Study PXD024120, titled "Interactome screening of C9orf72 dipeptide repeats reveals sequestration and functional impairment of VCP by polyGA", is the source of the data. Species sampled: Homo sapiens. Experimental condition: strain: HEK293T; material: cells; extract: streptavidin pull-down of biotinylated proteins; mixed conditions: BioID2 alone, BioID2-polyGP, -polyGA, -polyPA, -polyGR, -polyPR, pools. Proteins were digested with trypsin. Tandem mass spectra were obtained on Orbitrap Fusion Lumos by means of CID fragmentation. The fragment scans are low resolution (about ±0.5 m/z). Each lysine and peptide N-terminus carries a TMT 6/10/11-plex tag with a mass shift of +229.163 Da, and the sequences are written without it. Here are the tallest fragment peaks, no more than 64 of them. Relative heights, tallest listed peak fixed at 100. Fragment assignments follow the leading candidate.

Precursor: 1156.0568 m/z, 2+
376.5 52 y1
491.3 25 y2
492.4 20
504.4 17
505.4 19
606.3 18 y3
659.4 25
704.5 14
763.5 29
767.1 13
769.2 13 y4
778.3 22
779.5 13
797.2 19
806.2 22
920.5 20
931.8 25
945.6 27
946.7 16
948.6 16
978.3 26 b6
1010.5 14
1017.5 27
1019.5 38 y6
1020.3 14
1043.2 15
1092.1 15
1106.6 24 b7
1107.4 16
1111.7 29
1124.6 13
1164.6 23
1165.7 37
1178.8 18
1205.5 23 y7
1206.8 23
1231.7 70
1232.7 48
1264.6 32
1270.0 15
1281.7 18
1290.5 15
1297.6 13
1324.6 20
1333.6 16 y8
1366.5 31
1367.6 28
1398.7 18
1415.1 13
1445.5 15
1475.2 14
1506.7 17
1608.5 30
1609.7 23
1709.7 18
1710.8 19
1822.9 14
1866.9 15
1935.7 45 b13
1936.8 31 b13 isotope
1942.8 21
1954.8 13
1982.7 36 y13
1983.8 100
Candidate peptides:
#1 VPMYEEQWSYYDDK | very strong, 99%
Modified residues: only the fixed ones
Formula: C101[13C]8H153N19[15N]2O32S
Precursor mass error: +3.0 ppm
Explained intensity: 23%
Source protein: Tight junction protein 1 (TJP1, Q07157)
Position in protein: 1084-1097
Taxon: Homo sapiens
Measured neutral mass: 2310.099 Da
Order not fixed by the main ion series: P2-E6, S9-Y10